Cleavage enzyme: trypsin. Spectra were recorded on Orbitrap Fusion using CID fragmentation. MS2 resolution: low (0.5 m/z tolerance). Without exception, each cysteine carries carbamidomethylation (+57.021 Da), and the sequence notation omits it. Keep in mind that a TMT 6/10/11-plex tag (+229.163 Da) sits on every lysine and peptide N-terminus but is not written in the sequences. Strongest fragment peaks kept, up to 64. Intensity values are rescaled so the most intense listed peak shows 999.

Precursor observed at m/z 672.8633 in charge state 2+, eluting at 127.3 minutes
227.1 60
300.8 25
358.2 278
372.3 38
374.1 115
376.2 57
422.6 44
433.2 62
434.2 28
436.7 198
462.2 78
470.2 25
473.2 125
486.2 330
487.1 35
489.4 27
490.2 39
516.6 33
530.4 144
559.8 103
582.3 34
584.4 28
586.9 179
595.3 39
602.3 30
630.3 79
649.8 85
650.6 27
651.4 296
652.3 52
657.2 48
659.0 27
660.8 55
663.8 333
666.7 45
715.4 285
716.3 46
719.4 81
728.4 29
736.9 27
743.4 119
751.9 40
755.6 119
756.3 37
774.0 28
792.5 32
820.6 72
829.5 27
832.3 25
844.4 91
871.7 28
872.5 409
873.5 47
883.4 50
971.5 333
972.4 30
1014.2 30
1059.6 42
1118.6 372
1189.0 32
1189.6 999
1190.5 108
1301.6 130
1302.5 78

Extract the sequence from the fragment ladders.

The precursor's neutral mass is 1343.712 Da, given m/z 672.8633 and charge 2+.

From the C-terminus, the y series, with water plus one proton (19.018) as its origin:
y2 227.1: +208.1 = a gap consistent with A + H
y3 374.1: +147.0 = F
y4 473.2: +99.1 = V
y6 715.4: +242.2 = a gap consistent with E + L/I, or N + Q
y8 883.4: +168.0 = a gap consistent with A + P
Spacing between the final y ion and MH+: 461.3 = a gap consistent with M + T, after taking off the terminal +229.16

Beginning at a proton (1.007), read the b ions from the N-terminus:
b2 462.2: +461.2 = a gap consistent with M + T, after taking off the terminal +229.16
b4 630.3: +168.1 = a gap consistent with A + P
b5 743.4: +113.1 = L/I
b6 872.5: +129.1 = E
b7 971.5: +99.0 = V
b8 1118.6: +147.1 = F
b9 1189.6: +71.0 = A
How far from the last b ion to MH+ minus water? 137.1 = H

Reading, N- to C-terminus: <gap 461.2><gap 168.1>LEVFAH (unresolved stretches are given as masses). Each L may be isoleucine.

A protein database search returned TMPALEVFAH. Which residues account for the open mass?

461.2: (tmt)-TM, 461.251 by calculation
168.1: PA, 168.090 by calculation
The peptide's calculated mass is 1343.711 Da.

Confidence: 0.99
Marked peaks: 227.1 = y2, 358.2 = y6²⁺, 374.1 = y3, 462.2 = b2, 473.2 = y4, 630.3 = b4, 663.8 = p-H2O²⁺, 715.4 = y6, 716.3 = y6 isotope, 743.4 = b5, 844.4 = a6, 872.5 = b6, 873.5 = b6 isotope, 883.4 = y8, 971.5 = b7, 972.4 = b7 isotope, 1118.6 = b8, 1189.6 = b9, 1190.5 = b9 isotope